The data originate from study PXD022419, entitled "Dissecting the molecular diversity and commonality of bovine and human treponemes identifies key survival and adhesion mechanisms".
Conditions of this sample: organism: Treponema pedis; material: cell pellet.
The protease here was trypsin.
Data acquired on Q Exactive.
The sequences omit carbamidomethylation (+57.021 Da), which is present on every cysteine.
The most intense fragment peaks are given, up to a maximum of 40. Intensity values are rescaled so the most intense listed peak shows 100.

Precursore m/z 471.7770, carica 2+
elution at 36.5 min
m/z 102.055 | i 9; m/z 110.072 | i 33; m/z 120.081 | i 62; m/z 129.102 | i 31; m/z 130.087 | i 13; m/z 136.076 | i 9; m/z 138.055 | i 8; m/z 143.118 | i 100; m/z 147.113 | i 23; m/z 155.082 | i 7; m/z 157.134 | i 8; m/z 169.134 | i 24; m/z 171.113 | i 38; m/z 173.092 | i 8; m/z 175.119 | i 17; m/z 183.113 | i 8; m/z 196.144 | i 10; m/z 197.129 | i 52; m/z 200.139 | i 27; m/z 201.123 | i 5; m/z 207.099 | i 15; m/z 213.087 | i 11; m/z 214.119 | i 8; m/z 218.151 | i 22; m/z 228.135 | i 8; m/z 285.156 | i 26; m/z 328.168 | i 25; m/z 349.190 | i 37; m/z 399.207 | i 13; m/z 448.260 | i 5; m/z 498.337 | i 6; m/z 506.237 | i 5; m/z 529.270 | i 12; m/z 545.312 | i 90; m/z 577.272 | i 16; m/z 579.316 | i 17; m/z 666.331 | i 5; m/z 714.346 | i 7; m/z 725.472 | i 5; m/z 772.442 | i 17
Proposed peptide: AVNIPVMAK
ID confidence: secure
Other candidates: nothing close
Molecular formula: C42H75N11O11S
Cleavages seen: 7 of 8
Neutral mass: 941.539 Da
Residues the ladder does not order: A1-V2
Ions assigned:
m/z 102.055 | i 9 | id ?; m/z 110.072 | i 33 | id ?; m/z 120.081 | i 62 | id ?; m/z 129.102 | i 31 | id y1-H2O; m/z 130.087 | i 13 | id y1-NH3; m/z 136.076 | i 9 | id ?; m/z 138.055 | i 8 | id ?; m/z 143.118 | i 100 | id a2; m/z 147.113 | i 23 | id y1; m/z 155.082 | i 7 | id ?; m/z 157.134 | i 8 | id ?; m/z 169.134 | i 24 | id internal PV-CO; m/z 171.113 | i 38 | id b2; m/z 173.092 | i 8 | id ?; m/z 175.119 | i 17 | id ?; m/z 183.113 | i 8 | id ?; m/z 196.144 | i 10 | id ?; m/z 197.129 | i 52 | id internal PV; m/z 200.139 | i 27 | id y2-H2O; m/z 201.123 | i 5 | id y2-NH3; m/z 207.099 | i 15 | id ?; m/z 213.087 | i 11 | id ?; m/z 214.119 | i 8 | id internal VN; m/z 218.151 | i 22 | id y2; m/z 228.135 | i 8 | id internal NI; m/z 285.156 | i 26 | id b3; m/z 328.168 | i 25 | id internal PVM; m/z 349.190 | i 37 | id y3; m/z 399.207 | i 13 | id internal PVMA; m/z 448.260 | i 5 | id y4; m/z 498.337 | i 6 | id ?; m/z 506.237 | i 5 | id ?; m/z 529.270 | i 12 | id ?; m/z 545.312 | i 90 | id y5; m/z 577.272 | i 16 | id ?; m/z 579.316 | i 17 | id ?; m/z 666.331 | i 5 | id ?; m/z 714.346 | i 7 | id ?; m/z 725.472 | i 5 | id ?; m/z 772.442 | i 17 | id y7